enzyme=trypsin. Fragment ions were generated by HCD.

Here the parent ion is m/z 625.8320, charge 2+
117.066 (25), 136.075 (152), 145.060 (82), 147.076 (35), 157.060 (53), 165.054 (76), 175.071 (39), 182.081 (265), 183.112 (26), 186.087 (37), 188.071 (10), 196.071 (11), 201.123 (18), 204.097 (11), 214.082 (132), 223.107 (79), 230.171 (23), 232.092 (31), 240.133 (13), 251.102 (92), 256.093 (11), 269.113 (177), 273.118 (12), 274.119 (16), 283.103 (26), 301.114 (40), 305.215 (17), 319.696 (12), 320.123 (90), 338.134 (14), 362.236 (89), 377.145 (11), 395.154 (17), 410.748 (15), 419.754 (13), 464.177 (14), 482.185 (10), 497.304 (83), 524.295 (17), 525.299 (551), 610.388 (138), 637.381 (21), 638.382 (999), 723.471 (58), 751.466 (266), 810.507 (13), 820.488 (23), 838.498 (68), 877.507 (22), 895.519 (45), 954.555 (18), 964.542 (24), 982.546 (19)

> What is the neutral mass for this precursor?
1249.649 Da, where the mass equals 2 times (m/z − 1.00728).

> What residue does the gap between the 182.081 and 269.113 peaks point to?
Taking the difference yields 87.032, in agreement with serine (S), residue mass 87.032.

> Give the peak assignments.
182.081 -> y1; 269.113 -> y2; 362.236 -> b1; 525.299 -> b2; 638.382 -> b3; 751.466 -> b4; 838.498 -> b5; 895.519 -> b6; 982.546 -> b7; 251.102 -> y2-H2O; 338.134 -> y3-H2O; 395.154 -> y4-H2O; 482.185 -> y5-H2O; 820.488 -> b5-H2O; 877.507 -> b6-H2O; 964.542 -> b7-H2O; 497.304 -> a2; 610.388 -> a3; 723.471 -> a4; 810.507 -> a5; 954.555 -> a7; 117.066 -> int(SG-CO); 145.060 -> int(SG); 147.076 -> int(SS-CO); 157.060 -> int(SS-H2O); 175.071 -> int(SS); 183.112 -> int(IS-H2O); 201.123 -> int(IS); 214.082 -> int(SGS-H2O); 232.092 -> int(SGS); 136.075 -> Imm-Y; 305.215 -> intact tag

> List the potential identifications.
[TMTpro]-GYLISGSSY
Est. probability: 0.99
Also possible: none

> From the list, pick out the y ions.
y1 and y2.

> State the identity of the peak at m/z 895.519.
For m/z 895.519, the assignment is b6: the first 6 residues (GYLISG), charge 1+.

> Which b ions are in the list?
b1, b2, b3, b4, b5, b6 and b7.